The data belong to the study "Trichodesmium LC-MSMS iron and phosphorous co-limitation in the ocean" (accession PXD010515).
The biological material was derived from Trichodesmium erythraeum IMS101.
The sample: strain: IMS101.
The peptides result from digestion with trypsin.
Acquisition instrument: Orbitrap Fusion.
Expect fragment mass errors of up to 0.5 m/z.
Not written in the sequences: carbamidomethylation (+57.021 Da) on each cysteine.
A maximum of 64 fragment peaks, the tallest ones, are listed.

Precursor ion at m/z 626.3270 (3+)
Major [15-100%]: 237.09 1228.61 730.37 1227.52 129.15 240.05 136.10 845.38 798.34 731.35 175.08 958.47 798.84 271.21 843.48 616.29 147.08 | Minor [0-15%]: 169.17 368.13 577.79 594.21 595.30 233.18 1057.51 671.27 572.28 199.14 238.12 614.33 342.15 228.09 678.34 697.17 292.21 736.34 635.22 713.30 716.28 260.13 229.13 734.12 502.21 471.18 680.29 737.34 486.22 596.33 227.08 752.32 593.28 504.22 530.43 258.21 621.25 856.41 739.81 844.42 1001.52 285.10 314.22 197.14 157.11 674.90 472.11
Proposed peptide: TYQEKPESAINNLELK
Reliability: high, 99%
Modifications: none
Calculated mass: 1875.9578 Da
Precursor mass error: +0.7 ppm
Backbone bonds with an ion: 9 of 15
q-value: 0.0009
From protein: Methyltransferase type 11 (Tery_2150, Q113E0)
Position in protein: 80-95
Fragment ions:
imm. Y	136.10
y1	147.08
a2	237.09
y2	260.13
y4	502.21
b4-H2O	504.22
y11²⁺	614.33
y5	616.29
y12²⁺	678.34
y6-NH3	713.30
y6	730.37
y7	843.48
y7 iso1	844.42
y9	1001.52